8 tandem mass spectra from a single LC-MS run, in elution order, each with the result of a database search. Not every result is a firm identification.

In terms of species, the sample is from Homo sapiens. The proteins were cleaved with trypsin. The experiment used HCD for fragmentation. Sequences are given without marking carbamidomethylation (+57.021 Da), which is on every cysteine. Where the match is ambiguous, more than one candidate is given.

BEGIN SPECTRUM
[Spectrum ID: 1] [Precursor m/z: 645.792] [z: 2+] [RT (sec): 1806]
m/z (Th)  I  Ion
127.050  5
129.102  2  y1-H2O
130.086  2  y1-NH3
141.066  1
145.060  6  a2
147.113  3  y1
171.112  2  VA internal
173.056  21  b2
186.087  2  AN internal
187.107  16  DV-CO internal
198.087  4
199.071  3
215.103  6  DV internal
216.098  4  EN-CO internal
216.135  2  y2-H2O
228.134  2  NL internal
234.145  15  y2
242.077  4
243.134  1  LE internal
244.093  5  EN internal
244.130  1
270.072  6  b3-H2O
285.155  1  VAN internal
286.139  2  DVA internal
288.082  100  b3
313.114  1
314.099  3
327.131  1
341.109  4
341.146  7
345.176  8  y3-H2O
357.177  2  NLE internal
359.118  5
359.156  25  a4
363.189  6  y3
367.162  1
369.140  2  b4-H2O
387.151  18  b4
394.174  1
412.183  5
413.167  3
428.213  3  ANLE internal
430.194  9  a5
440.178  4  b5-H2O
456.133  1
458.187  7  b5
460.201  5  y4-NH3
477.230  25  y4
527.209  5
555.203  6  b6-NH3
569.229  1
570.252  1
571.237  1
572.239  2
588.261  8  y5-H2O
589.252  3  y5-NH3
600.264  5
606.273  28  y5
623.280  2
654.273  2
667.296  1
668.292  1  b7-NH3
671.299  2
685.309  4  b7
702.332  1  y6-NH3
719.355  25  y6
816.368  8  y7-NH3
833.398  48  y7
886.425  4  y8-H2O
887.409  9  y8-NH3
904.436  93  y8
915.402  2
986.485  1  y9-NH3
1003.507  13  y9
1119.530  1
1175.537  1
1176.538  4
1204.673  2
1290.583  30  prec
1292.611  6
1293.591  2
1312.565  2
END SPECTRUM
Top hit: N[+0.9840]GDVANLENESK
Confidence: 99%
Elemental formula: C51H83N15O24

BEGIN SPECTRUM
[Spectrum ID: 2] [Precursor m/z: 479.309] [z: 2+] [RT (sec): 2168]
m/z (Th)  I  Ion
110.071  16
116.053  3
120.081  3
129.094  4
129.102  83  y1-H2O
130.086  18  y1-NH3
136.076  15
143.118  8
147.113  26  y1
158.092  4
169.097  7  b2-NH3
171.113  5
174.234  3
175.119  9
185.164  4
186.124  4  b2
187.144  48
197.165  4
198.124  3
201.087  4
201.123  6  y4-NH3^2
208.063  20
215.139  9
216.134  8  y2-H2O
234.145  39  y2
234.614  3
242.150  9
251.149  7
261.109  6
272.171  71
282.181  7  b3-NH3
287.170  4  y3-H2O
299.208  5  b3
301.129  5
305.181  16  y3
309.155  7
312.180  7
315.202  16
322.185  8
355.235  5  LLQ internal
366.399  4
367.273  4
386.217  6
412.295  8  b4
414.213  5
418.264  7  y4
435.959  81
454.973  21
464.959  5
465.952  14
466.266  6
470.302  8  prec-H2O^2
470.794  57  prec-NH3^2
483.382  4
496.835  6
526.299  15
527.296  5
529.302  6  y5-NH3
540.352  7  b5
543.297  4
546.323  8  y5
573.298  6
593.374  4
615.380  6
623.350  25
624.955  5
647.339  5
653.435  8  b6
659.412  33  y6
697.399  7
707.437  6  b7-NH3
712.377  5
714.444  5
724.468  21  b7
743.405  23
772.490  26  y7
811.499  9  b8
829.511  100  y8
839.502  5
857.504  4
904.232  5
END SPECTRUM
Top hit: KGLLQLASK
Confidence: 99%
Elemental formula: C43H80N12O12

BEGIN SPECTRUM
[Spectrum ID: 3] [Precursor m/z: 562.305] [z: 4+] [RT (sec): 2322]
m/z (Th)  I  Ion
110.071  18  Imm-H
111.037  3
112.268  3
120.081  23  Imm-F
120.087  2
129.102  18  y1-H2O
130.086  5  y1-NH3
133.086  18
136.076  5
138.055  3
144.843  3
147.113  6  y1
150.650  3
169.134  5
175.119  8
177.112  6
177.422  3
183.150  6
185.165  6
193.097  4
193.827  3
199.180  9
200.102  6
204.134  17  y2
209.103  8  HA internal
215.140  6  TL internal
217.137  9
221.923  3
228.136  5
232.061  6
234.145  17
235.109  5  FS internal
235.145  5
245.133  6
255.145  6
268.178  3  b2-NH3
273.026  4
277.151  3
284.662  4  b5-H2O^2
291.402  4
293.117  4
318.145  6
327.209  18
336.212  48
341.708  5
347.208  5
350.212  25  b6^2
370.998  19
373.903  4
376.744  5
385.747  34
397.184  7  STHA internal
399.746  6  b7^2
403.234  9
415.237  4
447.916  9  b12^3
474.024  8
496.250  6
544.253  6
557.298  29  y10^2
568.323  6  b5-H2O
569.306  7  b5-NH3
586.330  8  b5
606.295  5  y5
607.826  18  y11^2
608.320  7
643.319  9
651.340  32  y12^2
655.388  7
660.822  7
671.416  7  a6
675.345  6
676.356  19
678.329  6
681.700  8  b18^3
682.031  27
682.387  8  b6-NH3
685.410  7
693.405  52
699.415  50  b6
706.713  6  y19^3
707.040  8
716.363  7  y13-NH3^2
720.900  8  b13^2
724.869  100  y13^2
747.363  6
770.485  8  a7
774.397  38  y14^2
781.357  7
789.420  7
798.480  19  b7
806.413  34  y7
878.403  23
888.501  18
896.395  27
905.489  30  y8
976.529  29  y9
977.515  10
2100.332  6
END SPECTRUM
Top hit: KRAETLVFSTHAVISMRDGK
Confidence: 99%
Elemental formula: C97H164N30O29S

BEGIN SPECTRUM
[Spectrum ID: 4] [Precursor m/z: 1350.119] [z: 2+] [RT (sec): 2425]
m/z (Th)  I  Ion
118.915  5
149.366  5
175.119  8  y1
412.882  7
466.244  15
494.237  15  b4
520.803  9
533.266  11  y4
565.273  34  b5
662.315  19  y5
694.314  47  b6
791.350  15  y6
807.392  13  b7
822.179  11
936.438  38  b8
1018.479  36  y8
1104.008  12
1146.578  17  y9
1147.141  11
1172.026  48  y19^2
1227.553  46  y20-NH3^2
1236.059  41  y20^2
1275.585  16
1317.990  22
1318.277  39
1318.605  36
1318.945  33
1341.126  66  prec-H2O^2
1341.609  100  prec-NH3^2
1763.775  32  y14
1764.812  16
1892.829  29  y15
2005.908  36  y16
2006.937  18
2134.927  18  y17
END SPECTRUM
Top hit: LN[+0.9840]QHAELETEEEEKNLEEQTER
Confidence: 85%
Alternative assignments: LNQ[+0.9840]HAELETEEEEKNLEEQTER 15%
Elemental formula: C110H175N31O48

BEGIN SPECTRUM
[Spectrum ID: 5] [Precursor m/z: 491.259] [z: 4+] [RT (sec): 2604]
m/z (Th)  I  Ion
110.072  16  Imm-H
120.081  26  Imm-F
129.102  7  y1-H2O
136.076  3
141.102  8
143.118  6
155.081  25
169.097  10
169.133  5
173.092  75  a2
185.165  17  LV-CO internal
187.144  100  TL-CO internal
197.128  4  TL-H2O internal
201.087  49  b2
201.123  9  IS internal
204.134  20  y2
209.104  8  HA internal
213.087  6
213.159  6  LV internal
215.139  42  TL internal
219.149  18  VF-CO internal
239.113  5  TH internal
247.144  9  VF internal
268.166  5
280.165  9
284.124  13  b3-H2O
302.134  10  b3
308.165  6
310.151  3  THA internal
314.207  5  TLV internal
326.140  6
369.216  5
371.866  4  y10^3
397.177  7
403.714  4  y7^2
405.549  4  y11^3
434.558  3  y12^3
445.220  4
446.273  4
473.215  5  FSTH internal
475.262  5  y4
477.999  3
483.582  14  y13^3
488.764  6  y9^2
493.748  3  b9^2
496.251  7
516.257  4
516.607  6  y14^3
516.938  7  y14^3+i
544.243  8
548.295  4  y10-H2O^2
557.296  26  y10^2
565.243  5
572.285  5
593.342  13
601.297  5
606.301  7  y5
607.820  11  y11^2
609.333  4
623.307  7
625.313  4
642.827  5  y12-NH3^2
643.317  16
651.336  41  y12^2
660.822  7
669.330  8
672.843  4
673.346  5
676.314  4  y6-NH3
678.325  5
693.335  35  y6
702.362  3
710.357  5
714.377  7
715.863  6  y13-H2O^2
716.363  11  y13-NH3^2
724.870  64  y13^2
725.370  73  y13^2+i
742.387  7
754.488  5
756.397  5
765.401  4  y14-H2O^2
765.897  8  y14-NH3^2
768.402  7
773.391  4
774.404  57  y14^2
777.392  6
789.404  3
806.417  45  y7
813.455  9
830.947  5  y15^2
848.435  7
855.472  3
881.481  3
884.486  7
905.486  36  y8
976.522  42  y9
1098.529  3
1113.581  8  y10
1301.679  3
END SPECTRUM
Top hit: AETLVFSTHAVISMRDGK
Confidence: 99%
Elemental formula: C85H140N24O27S

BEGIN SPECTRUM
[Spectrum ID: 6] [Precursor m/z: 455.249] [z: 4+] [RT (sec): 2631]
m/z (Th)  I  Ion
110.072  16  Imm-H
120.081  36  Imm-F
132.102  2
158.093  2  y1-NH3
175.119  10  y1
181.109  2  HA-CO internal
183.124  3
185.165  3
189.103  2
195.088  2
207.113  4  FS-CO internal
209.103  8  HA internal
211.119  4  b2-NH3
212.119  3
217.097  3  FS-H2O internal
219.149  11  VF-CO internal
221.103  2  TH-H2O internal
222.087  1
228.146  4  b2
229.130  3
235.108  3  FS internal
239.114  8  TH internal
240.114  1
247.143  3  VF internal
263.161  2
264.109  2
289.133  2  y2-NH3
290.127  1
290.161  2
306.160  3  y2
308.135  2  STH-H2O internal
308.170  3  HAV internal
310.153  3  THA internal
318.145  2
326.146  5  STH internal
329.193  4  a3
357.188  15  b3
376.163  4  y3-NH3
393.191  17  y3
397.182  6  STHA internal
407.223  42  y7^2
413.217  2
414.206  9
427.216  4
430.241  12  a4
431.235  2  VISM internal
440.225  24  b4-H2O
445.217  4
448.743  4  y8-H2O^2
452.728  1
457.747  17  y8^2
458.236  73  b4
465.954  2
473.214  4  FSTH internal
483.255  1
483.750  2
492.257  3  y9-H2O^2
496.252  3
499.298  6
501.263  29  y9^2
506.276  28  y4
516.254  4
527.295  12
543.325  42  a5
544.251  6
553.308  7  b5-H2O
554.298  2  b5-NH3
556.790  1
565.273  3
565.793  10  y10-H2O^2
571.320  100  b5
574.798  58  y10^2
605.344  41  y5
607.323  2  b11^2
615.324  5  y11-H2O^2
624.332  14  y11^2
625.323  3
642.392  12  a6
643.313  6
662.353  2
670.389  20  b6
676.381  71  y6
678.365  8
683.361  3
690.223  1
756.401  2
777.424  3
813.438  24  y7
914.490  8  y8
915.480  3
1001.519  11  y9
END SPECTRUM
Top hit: RAETLVFSTHAVISMR
Confidence: 99%
Elemental formula: C79H132N24O23S

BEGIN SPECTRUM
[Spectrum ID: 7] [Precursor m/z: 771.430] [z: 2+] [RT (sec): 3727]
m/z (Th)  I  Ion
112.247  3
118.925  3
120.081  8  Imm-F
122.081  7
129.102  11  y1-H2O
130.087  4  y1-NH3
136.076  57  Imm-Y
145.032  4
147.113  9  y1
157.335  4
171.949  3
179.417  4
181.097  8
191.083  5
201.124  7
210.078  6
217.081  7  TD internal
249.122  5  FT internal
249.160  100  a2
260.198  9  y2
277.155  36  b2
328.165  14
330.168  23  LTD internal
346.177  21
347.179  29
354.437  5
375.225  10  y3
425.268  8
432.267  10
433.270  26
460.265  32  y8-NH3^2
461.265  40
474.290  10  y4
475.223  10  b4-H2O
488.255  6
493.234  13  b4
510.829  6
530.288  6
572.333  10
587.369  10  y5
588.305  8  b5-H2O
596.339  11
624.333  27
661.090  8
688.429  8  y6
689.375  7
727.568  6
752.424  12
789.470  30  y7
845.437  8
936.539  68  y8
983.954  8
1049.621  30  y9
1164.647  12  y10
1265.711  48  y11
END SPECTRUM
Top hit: YLTDIFTTLVDLK
Confidence: 99%
Elemental formula: C73H116N14O22

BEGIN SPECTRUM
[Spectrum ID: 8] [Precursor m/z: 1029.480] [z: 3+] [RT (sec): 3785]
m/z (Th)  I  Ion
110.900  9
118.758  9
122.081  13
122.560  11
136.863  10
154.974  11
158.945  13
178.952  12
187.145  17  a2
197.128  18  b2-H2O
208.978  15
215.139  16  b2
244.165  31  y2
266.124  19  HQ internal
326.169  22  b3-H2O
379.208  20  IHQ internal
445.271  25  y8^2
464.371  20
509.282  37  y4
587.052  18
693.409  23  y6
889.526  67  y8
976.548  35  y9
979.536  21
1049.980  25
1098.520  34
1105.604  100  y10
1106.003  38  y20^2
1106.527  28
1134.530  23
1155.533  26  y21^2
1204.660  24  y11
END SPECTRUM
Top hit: LTESMTNVLEGDSM[+15.9949]DQDVESPVAIHQPK
Confidence: 75%
Alternative assignments: LTESM[+15.9949]TNVLEGDSMDQDVESPVAIHQPK 10%